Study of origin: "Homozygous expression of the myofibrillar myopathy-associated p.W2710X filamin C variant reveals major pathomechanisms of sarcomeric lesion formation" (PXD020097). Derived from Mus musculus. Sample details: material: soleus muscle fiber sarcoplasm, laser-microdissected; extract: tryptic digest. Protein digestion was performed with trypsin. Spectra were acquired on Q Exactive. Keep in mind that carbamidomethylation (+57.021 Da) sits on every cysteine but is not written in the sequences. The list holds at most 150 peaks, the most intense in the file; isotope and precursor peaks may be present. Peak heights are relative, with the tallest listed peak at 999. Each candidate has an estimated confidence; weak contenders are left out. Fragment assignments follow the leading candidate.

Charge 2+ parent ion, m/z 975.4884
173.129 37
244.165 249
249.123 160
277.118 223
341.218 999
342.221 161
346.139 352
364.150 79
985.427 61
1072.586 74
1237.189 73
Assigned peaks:
244.165,y2
249.123,a2
277.118,b2
341.218,y3
342.221,y3 iso1
346.139,b3-H2O
364.150,b3
1072.586,y9
Top hit: FESISADQMTLSWLPPK
Match confidence: highly likely, 90%
PTMs: none
Molecular formula: C89H136N20O27S
Calculated monoisotopic mass: 1948.9605 Da
Precursor error: +0.9 ppm
Share of listed intensity explained: 93%
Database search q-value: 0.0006
Measured neutral mass: 1948.962 Da